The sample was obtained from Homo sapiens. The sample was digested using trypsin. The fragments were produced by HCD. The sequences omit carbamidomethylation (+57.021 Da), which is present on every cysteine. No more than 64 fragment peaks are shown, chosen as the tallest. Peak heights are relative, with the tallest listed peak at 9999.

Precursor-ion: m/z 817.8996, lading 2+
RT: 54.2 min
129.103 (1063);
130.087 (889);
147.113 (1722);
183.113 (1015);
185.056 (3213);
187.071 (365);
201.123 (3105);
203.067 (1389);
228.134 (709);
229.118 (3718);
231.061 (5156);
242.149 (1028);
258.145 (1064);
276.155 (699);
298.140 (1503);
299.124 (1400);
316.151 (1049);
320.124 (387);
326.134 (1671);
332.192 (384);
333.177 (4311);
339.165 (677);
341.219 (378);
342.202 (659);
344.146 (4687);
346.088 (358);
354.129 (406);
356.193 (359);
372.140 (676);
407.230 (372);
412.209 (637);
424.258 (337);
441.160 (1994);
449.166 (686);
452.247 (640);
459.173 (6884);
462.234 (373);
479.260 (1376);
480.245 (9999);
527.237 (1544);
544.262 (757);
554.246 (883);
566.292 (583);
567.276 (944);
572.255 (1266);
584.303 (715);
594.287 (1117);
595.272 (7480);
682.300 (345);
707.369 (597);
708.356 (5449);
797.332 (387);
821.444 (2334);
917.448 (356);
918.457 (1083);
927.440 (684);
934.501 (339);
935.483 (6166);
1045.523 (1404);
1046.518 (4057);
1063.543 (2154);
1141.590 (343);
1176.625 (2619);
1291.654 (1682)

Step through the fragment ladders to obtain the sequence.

Precursor: m/z 817.8996; charge: 2+; neutral mass: 1633.785 Da.

y ladder, read from the C-terminal end, beginning with water plus a proton (19.018):
y1 147.113: +128.095 = K
y2 276.155: +129.042 = maybe E
y3 333.177: +57.022 = G
y4 480.245: +147.068 = F
y5 595.272: +115.027 = D
y6 708.356: +113.084 = L/I
y7 821.444: +113.088 = L/I
y8 935.483: +114.039 = N
y9 1063.543: +128.060 = Q
y10 1176.625: +113.082 = L/I
y11 1291.654: +115.029 = D
Last y ion to whole peptide (MH+): 343.14 = an unassigned stretch

b-ion series, N-terminus onward, starting at 1.007 (a proton):
b2 231.061: +230.054 = maybe D + D
b3 344.146: +113.085 = L/I
b4 459.173: +115.027 = D
b5 572.255: +113.082 = L/I
b? 927.440: +355.185 = an unassigned stretch

Partial sequence: <230.054>LDLQNLLDFG<129.042>K. Leu and Ile weigh the same, so both are written L.

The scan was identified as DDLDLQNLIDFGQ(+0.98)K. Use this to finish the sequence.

230.054 = DD (calculated 230.054)
129.042 = Q(+0.98) (calculated 129.043)
The peptide's calculated mass is 1633.784 Da.

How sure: firm
Assignments: 129.103 y1-H2O, 130.087 y1-NH3, 147.113 y1, 187.071 internal GQ(+0.98), 201.123 internal DL-CO, 203.067 a2, 228.134 internal NL, 229.118 internal DL, 231.061 b2, 242.149 internal LQ, 258.145 y2-H2O, 276.155 y2, 316.151 a3, 320.124 internal DFG, 326.134 b3-H2O, 333.177 y3, 341.219 internal NLI, 342.202 internal LDL, 344.146 b3, 356.193 internal LQN, 441.160 b4-H2O, 449.166 internal DFGQ(+0.98), 459.173 b4, 462.234 y4-H2O, 480.245 y4, 544.262 a5, 554.246 b5-H2O, 572.255 b5, 595.272 y5, 682.300 b6-H2O, 708.356 y6, 797.332 b7-NH3, 821.444 y7, 918.457 y8-NH3, 927.440 b8, 935.483 y8, 1045.523 y9-H2O, 1046.518 y9-NH3, 1063.543 y9, 1176.625 y10, 1291.654 y11